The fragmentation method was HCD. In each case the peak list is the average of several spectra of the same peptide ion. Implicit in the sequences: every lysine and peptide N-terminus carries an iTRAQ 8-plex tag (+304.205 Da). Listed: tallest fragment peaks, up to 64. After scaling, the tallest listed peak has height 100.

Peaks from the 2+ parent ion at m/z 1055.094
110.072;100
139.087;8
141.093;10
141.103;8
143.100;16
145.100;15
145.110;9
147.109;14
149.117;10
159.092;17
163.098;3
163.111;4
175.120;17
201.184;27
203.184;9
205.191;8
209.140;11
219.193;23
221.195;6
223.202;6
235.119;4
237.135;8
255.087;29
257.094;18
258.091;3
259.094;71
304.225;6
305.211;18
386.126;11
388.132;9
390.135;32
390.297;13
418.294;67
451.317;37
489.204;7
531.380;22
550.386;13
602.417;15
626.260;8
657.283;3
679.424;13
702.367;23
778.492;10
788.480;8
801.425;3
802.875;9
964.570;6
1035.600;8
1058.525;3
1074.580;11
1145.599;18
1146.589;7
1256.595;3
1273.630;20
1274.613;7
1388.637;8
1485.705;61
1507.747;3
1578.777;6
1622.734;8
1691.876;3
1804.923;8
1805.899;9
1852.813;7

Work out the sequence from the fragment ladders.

Given a precursor m/z of 1055.094 and a charge of 2+, the neutral mass equals 2108.173 Da.

The y series goes from the C-terminus, and its starting value is water plus a proton (19.018):
y1 451.317: +432.299 = K(+304.21)
y2 550.386: +99.069 = V
y3 679.424: +129.038 = E
y4 778.492: +99.068 = V
y5 964.570: +186.078 = W
y6 1035.600: +71.030 = A
y? 1507.747: +472.147 = a gap, not read here
y? 1578.777: +71.030 = A
y? 1691.876: +113.099 = L/I
Whole peptide (MH+) minus the last y ion: 417.30 = L/I with the terminal +304.21

From the N-terminus, the b series, with one proton (1.007) as its origin:
b1 418.294: +417.287 = L/I with the terminal +304.21
b2 531.380: +113.086 = L/I
b3 602.417: +71.037 = A
b? 788.480: +186.063 = a gap that may be W, or A + D, or E + G (this step gives no order)
b? 1074.580: +286.100 = a gap, not read here
b? 1145.599: +71.019 = A

What the steps support is LLA(186.063 Da)(286.100 Da)AWVEVK; they leave the rest open. Any L could be I.

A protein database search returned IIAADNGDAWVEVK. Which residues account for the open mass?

186.063: AD, 186.064 by calculation
286.100: NGD, 286.091 by calculation
Calculated mass 2108.173 Da; observed 2108.173 Da.

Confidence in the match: very strong, 99%
Matched peaks:
m/z 159.092: immonium W
m/z 305.211: cleaved tag
m/z 390.297: a1
m/z 418.294: b1
m/z 451.317: y1
m/z 531.380: b2
m/z 550.386: y2
m/z 602.417: b3
m/z 679.424: y3
m/z 778.492: y4
m/z 788.480: b5
m/z 964.570: y5
m/z 1035.600: y6
m/z 1074.580: b8
m/z 1145.599: b9
m/z 1146.589: b9 isotope
m/z 1507.747: y11
m/z 1578.777: y12
m/z 1691.876: y13